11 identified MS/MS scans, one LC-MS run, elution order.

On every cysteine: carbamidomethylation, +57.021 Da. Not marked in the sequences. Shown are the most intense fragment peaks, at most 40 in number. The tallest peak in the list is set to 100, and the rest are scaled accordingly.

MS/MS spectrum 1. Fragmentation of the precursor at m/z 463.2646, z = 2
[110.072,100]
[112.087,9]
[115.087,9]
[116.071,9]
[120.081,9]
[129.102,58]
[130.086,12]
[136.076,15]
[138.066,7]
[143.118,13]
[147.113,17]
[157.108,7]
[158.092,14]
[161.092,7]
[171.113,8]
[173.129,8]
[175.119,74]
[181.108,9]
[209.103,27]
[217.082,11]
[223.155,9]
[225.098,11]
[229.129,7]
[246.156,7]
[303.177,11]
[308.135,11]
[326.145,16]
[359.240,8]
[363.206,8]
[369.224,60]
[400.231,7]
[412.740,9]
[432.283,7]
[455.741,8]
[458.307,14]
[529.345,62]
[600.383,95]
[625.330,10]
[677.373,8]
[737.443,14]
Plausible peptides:
- TSHAAVIAR	almost certain
Modified residues: none
Measured neutral mass: 924.515 Da
Annotation:
110.072	immonium H
112.087	immonium R-NH3
143.118	int(AV-CO)
157.108	y1-H2O
158.092	y1-NH3
161.092	a2
171.113	int(AV)
175.119	y1
181.108	int(HA-CO)
209.103	int(HA)
225.098	int(SH)
229.129	y2-NH3
246.156	y2
308.135	b3-H2O
326.145	b3
359.240	y3
369.224	y7^2+
412.740	y8^2+
458.307	y4
529.345	y5
600.383	y6
737.443	y7

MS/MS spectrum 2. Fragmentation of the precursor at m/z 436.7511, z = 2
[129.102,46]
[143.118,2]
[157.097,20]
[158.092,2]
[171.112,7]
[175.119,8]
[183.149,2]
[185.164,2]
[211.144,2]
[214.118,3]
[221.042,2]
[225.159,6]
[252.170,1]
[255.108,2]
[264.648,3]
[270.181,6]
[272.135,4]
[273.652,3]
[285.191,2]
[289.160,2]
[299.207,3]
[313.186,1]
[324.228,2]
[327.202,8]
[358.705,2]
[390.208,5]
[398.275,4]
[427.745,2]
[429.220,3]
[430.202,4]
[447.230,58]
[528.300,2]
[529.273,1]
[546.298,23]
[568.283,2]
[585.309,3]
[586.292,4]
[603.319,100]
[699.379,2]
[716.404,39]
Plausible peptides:
- GVLGVGTNR	almost certain
Modified residues: none
Measured neutral mass: 871.488 Da
Annotation:
129.102	a2
143.118	int(LG-CO)
157.097	b2
158.092	y1-NH3
171.112	int(LG)
175.119	y1
214.118	int(GVG)
252.170	b3-H2O
264.648	y5-H2O^2+
270.181	b3
272.135	y2-NH3
273.652	y5^2+
289.160	y2
299.207	a4
327.202	b4
358.705	y7^2+
390.208	y3
427.745	p-H2O^2+
429.220	y4-H2O
430.202	y4-NH3
447.230	y4
529.273	y5-NH3
546.298	y5
585.309	y6-H2O
586.292	y6-NH3
603.319	y6
699.379	y7-NH3
716.404	y7

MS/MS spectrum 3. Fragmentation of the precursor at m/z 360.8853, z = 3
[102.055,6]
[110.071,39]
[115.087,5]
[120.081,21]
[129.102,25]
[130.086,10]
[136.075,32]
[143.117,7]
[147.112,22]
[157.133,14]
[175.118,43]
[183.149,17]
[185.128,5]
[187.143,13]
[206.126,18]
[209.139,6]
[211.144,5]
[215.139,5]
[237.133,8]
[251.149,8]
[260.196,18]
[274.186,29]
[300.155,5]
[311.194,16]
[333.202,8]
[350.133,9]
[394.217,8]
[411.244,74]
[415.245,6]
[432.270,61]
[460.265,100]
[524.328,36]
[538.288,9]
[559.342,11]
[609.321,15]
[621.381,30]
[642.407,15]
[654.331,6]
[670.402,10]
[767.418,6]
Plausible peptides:
- RFGVPLHVR	almost certain
Modified residues: none
Measured neutral mass: 1079.634 Da
Annotation:
110.071	immonium H
120.081	immonium F
175.118	y1
183.149	int(PL-CO)
206.126	y3^2+
209.139	int(HV-CO)
211.144	int(PL)
237.133	int(HV)
251.149	int(LH)
274.186	y2
311.194	y5^2+
333.202	a3
394.217	y3-NH3
411.244	y3
432.270	a4
460.265	b4
524.328	y4
621.381	y5
642.407	a6
670.402	b6

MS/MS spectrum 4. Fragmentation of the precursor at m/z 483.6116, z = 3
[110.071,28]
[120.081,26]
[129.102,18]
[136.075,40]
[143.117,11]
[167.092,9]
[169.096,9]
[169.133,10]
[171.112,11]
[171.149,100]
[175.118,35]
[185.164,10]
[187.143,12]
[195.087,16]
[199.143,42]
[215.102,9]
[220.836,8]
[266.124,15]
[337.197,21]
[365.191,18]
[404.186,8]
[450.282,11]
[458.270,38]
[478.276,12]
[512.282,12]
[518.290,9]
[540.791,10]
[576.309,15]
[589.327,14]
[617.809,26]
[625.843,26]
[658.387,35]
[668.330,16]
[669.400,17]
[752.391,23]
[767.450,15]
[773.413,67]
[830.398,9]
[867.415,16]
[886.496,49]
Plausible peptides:
- VVVAGHLDTVPVSR	almost certain
Modified residues: none
Measured neutral mass: 1447.813 Da
Annotation:
110.071	immonium H
143.117	int(VA-CO)
167.092	int(GH-CO)
171.112	int(VA)
171.149	a2
175.118	y1
195.087	int(GH)
199.143	b2
266.124	int(AGH)
365.191	int(VAGH)
458.270	y4
512.282	y9^2+
540.791	y10^2+
576.309	y11^2+
625.843	y12^2+
658.387	y6
773.413	y7
886.496	y8

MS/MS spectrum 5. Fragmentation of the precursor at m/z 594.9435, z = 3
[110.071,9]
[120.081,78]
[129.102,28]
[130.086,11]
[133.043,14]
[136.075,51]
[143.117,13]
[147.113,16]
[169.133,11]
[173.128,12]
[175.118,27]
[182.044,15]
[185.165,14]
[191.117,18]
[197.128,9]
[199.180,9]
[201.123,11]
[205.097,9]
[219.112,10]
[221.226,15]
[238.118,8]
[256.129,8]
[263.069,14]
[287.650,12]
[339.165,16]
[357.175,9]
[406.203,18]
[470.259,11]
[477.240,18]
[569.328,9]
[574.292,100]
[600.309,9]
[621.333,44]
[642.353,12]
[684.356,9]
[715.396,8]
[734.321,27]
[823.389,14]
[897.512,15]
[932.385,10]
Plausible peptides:
- FAPSATIVDM[Oxidation]CPASSGR	highly likely
Modified residues: oxidation on M10
Measured neutral mass: 1781.809 Da
Annotation:
120.081	immonium F
133.043	immonium C(cam)
175.118	y1
191.117	a2
219.112	b2
238.118	int(APS-H2O)
256.129	int(APS)
263.069	int(DM[Oxidation])
287.650	y6^2+
357.175	int(PSAT)
406.203	y4
470.259	int(PSATI)
477.240	y5
569.328	int(PSATIV)
574.292	y6
734.321	y7
932.385	y9-CH4SO

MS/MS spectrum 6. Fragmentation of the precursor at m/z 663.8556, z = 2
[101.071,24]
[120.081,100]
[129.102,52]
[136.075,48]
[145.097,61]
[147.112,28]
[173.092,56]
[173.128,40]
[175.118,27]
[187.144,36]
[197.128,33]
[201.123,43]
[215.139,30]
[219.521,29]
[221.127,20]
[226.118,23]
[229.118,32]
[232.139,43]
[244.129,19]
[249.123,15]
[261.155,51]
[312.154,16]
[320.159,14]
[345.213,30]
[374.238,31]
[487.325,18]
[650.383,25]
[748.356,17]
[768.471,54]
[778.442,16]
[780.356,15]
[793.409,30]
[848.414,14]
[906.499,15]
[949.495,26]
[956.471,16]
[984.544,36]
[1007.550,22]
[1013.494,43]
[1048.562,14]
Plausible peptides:
- TAFTQQYIINK	almost certain
Modified residues: none
Measured neutral mass: 1325.697 Da
Annotation:
101.071	immonium Q
120.081	immonium F
129.102	y1-H2O
136.075	immonium Y
145.097	a2
147.112	y1
173.092	b2
221.127	int(FT-CO)
244.129	y2-NH3
249.123	int(FT)
261.155	y2
320.159	b3
374.238	y3
487.325	y4
650.383	y5
778.442	y6
906.499	y7
1007.550	y8

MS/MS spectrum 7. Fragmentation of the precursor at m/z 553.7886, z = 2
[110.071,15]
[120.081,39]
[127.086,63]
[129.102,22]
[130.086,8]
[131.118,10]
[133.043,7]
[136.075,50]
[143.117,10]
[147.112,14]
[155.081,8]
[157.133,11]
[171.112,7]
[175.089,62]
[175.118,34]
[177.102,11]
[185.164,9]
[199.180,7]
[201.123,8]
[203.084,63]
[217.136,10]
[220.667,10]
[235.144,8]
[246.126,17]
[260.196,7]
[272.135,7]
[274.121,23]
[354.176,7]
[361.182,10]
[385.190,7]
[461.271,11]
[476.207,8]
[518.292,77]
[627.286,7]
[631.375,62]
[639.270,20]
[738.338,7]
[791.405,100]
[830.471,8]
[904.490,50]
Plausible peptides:
- AMICIGGGSIK	almost certain
Modified residues: only the fixed ones
Measured neutral mass: 1105.563 Da
Annotation:
129.102	y1-H2O
130.086	y1-NH3
133.043	immonium C(cam)
143.117	int(IG-CO)
147.112	y1
171.112	int(IG)
175.089	a2
201.123	int(SI)
203.084	b2
246.126	int(IC-CO)
260.196	y2
274.121	int(IC)
461.271	y5
518.292	y6
631.375	y7
791.405	y8
904.490	y9

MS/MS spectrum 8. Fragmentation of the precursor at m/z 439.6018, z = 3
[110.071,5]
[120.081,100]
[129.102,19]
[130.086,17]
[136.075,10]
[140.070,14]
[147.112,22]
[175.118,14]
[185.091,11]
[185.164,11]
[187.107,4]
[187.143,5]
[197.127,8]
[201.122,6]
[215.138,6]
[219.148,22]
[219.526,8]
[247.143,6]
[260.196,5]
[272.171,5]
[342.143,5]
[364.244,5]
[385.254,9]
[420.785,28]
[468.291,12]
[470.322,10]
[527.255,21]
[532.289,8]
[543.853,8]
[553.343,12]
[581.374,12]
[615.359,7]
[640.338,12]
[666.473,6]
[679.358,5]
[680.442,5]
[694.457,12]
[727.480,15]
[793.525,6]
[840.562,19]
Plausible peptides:
- ETFVLTRPLIK	almost certain
Modified residues: none
Measured neutral mass: 1315.784 Da
Annotation:
120.081	immonium F
129.102	y1-H2O
130.086	y1-NH3
147.112	y1
187.143	y3^2+
197.127	int(LT-H2O)
215.138	int(LT)
219.148	int(FV-CO)
247.143	int(FV)
260.196	y2
364.244	y6^2+
420.785	y7^2+
468.291	int(LTRP)
470.322	y8^2+
543.853	y9^2+
727.480	y6
840.562	y7
Looks chimeric with: RPTGDLFM[Oxidation]LPR/3 at m/z 440.24, with y1 175.118, y2 272.171, y3 385.254, b5 527.255, y4 532.289, b6 640.338, y5 679.358

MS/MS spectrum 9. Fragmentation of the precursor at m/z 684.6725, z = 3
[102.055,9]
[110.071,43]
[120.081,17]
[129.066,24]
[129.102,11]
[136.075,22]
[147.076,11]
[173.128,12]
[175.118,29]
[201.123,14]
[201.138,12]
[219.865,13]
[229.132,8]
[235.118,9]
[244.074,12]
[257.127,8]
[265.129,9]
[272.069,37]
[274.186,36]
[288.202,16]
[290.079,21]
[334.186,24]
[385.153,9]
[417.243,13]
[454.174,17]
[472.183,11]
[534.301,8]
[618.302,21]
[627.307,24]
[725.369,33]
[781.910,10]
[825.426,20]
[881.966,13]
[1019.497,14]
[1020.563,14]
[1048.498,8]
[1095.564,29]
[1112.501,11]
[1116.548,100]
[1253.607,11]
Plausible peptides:
- ECLSLPVHPSLSEADLER	almost certain
Modified residues: only the fixed ones
Measured neutral mass: 2050.996 Da
Annotation:
102.055	a1
110.071	immonium H
173.128	int(LS-CO)
175.118	y1
201.123	int(LS)
235.118	int(HP)
272.069	b2-H2O
290.079	b2
334.186	int(PVH)
385.153	b3-H2O
417.243	y3
472.183	b4-H2O
618.302	y11-H2O^2+
627.307	y11^2+
781.910	y14^2+
825.426	y15^2+
881.966	y16^2+
1019.497	y9
1116.548	y10
1253.607	y11

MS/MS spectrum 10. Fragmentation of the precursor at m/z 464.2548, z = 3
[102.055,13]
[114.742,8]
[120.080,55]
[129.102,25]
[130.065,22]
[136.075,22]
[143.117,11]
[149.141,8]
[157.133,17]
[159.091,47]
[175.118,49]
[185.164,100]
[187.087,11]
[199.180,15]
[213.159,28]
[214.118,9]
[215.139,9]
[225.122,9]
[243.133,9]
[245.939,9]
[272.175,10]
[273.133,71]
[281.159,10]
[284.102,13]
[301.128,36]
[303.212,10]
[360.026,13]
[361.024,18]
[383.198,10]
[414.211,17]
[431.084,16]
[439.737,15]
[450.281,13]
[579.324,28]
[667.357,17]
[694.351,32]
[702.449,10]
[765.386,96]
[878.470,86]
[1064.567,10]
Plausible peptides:
- IVNWLADEFKR	almost certain
Modified residues: none
Measured neutral mass: 1389.743 Da
Annotation:
102.055	immonium E
120.080	immonium F
159.091	immonium W
175.118	y1
185.164	a2
213.159	b2
214.118	int(VN)
273.133	int(NW-CO)
281.159	y4-H2O^2+
301.128	int(NW)
303.212	y2
383.198	y6^2+
414.211	int(NWL)
439.737	y7^2+
450.281	y3
579.324	y4
694.351	y5
765.386	y6
878.470	y7

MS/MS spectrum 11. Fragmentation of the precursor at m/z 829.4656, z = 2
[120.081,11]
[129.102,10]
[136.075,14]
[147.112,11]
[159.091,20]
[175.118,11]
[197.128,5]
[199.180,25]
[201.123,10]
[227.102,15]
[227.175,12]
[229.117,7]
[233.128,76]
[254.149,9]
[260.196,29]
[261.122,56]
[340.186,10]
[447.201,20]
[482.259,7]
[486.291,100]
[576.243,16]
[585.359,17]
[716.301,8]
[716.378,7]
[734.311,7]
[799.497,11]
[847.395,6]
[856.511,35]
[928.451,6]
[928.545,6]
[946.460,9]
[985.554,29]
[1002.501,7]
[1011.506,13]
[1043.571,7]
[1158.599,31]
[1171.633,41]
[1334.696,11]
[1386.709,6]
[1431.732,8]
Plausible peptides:
- LLPYWEGTIVPEIK	almost certain
Modified residues: none
Measured neutral mass: 1656.917 Da
Annotation:
129.102	y1-H2O
136.075	immonium Y
147.112	y1
159.091	immonium W
197.128	int(VP)
199.180	a2
227.102	int(PE)
227.175	b2
233.128	int(PY-CO)
260.196	y2
261.122	int(PY)
340.186	int(PEI)
447.201	int(PYW)
486.291	y4
576.243	int(PYWE)
585.359	y5
716.378	y12^2+
734.311	int(PYWEGT)
799.497	y7
856.511	y8
985.554	y9
1171.633	y10
1334.696	y11

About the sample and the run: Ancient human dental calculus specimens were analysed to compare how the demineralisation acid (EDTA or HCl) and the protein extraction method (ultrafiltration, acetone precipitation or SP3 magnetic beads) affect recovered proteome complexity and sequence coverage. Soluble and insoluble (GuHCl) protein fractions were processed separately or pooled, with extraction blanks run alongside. Experimental condition: organism: Homo sapiens; material: ancient dental calculus; protein fraction: insoluble (GuHCl). Digest: trypsin.